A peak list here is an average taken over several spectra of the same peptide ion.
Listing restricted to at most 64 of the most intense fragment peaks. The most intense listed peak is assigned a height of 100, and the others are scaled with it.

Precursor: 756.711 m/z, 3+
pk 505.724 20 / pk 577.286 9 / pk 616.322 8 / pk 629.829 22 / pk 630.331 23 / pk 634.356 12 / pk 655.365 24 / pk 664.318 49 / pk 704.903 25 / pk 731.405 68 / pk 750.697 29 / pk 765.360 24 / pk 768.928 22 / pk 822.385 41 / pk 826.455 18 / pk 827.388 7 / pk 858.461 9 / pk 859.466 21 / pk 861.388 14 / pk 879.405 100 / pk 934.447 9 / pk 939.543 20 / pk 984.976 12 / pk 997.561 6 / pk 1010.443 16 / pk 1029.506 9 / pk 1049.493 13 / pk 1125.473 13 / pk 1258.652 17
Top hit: GLETSKPLIGFDMGGTSTDVSR
Confidence: secure
Modified residues: none; Explained intensity: 69%; Backbone bonds with an ion: 13 of 21; Stretches of unproven order: G1-L2, S5-K6, P7-L8, G10-F11, T18-R22
Fragment ions:
- 505.724: y(10)++
- 577.286: y(5)
- 616.322: b(6)
- 629.829: b(12)++
- 630.331: b(12)++ iso1
- 664.318: y(6)
- 750.697: p-H2O+++
- 765.360: y(7)
- 822.385: y(8)
- 826.455: b(8)
- 861.388: y(9)-H2O
- 879.405: y(9)
- 934.447: y(18)++
- 939.543: b(9)
- 984.976: y(19)++
- 1010.443: y(10)
- 1049.493: y(20)++
- 1125.473: y(11)
- 1258.652: b(12)

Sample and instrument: Sampled organism(s): Zea mays. Fragmentation = CID.